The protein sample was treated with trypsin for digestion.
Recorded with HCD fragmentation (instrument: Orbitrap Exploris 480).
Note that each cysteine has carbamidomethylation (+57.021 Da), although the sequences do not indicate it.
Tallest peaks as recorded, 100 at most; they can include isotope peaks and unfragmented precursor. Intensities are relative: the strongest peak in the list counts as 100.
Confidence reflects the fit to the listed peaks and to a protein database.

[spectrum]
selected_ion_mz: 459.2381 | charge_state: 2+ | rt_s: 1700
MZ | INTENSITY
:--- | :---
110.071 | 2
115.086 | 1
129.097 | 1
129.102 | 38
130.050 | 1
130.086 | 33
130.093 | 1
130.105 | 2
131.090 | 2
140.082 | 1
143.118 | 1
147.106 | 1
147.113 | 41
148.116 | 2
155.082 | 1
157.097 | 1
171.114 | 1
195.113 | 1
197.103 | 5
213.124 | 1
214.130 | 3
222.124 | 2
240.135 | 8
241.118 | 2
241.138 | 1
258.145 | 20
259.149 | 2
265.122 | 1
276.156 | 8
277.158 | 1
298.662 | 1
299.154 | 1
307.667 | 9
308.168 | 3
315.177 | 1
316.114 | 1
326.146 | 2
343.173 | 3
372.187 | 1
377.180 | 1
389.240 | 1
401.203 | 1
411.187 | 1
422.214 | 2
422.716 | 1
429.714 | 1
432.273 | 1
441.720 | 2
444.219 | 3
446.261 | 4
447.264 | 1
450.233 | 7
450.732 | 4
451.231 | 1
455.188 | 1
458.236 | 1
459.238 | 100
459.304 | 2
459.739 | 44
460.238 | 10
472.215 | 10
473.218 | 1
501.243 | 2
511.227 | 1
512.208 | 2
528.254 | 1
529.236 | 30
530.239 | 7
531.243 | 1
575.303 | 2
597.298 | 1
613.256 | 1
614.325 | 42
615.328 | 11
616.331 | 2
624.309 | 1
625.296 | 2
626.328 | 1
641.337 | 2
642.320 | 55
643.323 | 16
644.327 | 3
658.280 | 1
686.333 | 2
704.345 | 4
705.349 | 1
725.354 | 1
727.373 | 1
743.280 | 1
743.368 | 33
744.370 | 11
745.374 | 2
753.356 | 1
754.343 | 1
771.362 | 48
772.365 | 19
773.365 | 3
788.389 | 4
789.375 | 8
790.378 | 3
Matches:
* GREEGLEK (confidence 99%)
Elemental formula: C37H64N12O15
Monoisotopic mass: 916.4614 Da
Bond coverage: 6 of 7
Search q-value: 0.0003
Order not fixed by the main ion series: G1-R2
Matched peaks:
459.24	precursor++
642.32	b(6)
771.36	b(7)
459.74	precursor++ 13C
614.33	a(6)
147.11	y(1)
129.10	y(1)-H2O
743.37	a(7)
130.09	y(1)-NH3
529.24	b(5)
258.15	y(2)-H2O
772.37	b(7) 13C
643.32	b(6) 13C
744.37	a(7) 13C
615.33	a(6) 13C
472.22	b(4)
460.24	precursor++ 13C2
276.16	y(2)
450.23	precursor-H2O++
530.24	b(5) 13C
197.10	b(2)-NH3
704.35	y(6)
450.73	precursor-H2O++ 13C
446.26	y(4)
214.13	b(2)
773.37	b(7) 13C2
343.17	b(3)
444.22	a(4)
644.33	b(6) 13C2
131.09	y(1)-NH3 13C
422.21	y(7)-NH3++
512.21	b(5)-NH3
148.12	y(1) 13C
745.37	a(7) 13C2
686.33	y(6)-H2O
501.24	a(5)
326.15	b(3)-NH3
259.15	y(2)-H2O 13C
575.30	y(5)
616.33	a(6) 13C2
625.30	b(6)-NH3
473.22	b(4) 13C
315.18	a(3)
143.12	internal GL-CO
451.23	precursor-H2O++ 13C2
389.24	y(3)
377.18	b(7)-H2O++
422.72	y(7)-NH3++ 13C
705.35	y(6) 13C
753.36	b(7)-H2O
447.26	y(4) 13C
171.11	internal GL
265.12	b(5)++
754.34	b(7)-NH3
455.19	b(4)-NH3
511.23	b(5)-H2O
531.24	b(5) 13C2
624.31	b(6)-H2O
277.16	y(2) 13C
316.11	internal EEG